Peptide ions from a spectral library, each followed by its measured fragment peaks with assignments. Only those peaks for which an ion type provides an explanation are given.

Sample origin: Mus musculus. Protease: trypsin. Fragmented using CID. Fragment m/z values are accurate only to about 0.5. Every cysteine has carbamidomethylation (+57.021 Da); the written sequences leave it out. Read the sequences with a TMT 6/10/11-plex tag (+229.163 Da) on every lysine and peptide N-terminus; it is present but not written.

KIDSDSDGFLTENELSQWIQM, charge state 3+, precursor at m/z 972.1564
712.35 : 12 = b9(2+), 769.06 : 29 = b10(2+), 792.30 : 5 = y6, 819.32 : 13 = b11(2+), 884.17 : 18 = b12(2+), 1005.52 : 7 = b14(2+),
1062.19 : 17 = b15(2+), 1105.56 : 7 = b16(2+), 1169.97 : 34 = b17(2+), 1263.08 : 32 = b18(2+), 1319.63 : 100 = b19(2+), 1378.57 : 4 = y11,
1379.65 : 4 = y11 iso1
ID confidence: 99%

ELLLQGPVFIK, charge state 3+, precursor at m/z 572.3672
318.77 : 2 = y3(2+), 376.29 : 56 = y1, 377.32 : 7 = y1 iso1, 417.01 : 39 = y5(2+), 442.43 : 13 = b6(2+), 445.50 : 34 = y6(2+),
489.36 : 42 = y2, 490.54 : 18 = y2 iso1, 509.54 : 8 = y7(2+), 540.53 : 78 = b8(2+), 585.37 : 3 = b3, 614.06 : 100 = b9(2+),
636.38 : 35 = y3, 637.42 : 10 = y3 iso1, 670.61 : 95 = b10(2+), 698.37 : 7 = b4, 699.26 : 2 = b4 iso1, 735.29 : 2 = y4,
826.39 : 15 = b5, 832.44 : 5 = y5, 833.36 : 1 = y5 iso1, 883.43 : 15 = b6, 884.45 : 8 = b6 iso1, 889.40 : 4 = y6,
890.38 : 1 = y6 iso1, 1079.45 : 4 = b8
ID confidence: 99%

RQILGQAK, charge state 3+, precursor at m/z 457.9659
370.85 : 53 = b4(2+), 376.30 : 46 = y1, 447.23 : 95 = y2, 452.25 : 100 = precursor-18(3+), 498.83 : 24 = b7(2+), 514.38 : 47 = b2,
575.31 : 21 = y3, 610.33 : 47 = b3-17, 632.31 : 73 = y4
ID confidence: 98%